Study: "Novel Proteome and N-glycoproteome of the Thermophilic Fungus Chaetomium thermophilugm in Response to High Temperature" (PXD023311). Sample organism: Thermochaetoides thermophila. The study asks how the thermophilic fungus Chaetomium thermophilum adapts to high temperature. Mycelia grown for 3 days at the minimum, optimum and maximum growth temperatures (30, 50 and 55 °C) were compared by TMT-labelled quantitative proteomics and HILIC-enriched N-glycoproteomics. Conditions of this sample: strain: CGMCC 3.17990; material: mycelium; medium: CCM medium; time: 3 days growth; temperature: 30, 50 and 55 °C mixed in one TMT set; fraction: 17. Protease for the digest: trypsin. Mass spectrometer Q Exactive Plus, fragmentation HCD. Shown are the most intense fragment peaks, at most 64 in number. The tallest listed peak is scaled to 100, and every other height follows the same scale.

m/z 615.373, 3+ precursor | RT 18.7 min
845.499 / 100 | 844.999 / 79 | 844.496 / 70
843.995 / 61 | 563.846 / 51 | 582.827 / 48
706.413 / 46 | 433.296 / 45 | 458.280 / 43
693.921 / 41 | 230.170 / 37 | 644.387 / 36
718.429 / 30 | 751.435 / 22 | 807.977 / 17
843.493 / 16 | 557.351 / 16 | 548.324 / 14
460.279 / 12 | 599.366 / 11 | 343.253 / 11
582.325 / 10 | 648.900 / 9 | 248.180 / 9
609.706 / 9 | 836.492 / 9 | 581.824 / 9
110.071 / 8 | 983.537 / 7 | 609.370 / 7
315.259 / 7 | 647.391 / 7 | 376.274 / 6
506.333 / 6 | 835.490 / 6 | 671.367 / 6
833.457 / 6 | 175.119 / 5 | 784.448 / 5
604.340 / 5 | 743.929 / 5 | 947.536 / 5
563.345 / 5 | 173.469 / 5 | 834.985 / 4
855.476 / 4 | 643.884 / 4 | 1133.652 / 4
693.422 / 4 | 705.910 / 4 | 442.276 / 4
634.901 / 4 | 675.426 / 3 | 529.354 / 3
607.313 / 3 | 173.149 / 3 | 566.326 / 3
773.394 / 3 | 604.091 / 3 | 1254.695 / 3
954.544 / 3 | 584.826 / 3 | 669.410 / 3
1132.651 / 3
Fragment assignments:
y1: 376.274
y2: 433.296
y3: 548.324
y4: 647.391
y5: 718.429
y6: 833.457
y8++: 644.387
y9++: 693.921
y10++: 751.435
b1: 343.253
b2: 458.280
b3: 557.351
b5++: 506.333
b6++: 563.846
b7++: 599.366
b8++: 648.900
b9++: 706.413
a1: 315.259
a3: 529.354
prec-H2O+++: 609.370
internal DVPK[+229.1629]: 669.410
internal PK[+229.1629]DAVD: 855.476
whole tag: 230.170
prec-H2O+++ M+1: 609.706
Proposed sequence: [+229.1629]-IDVPK[+229.1629]DAVDGK[+229.1629]
Chance of being right: 99%
Mods: a TMT 6/10/11-plex tag on the N-terminus, a TMT 6/10/11-plex tag on K5 and a TMT 6/10/11-plex tag on K11 | Chemical formula: C74[13C]12H145N16[15N]3O24 | Matched intensity: 46% | Bond coverage: 9 of 10 | Species: Chaetomium thermophilum | Observed mass: 1843.097 Da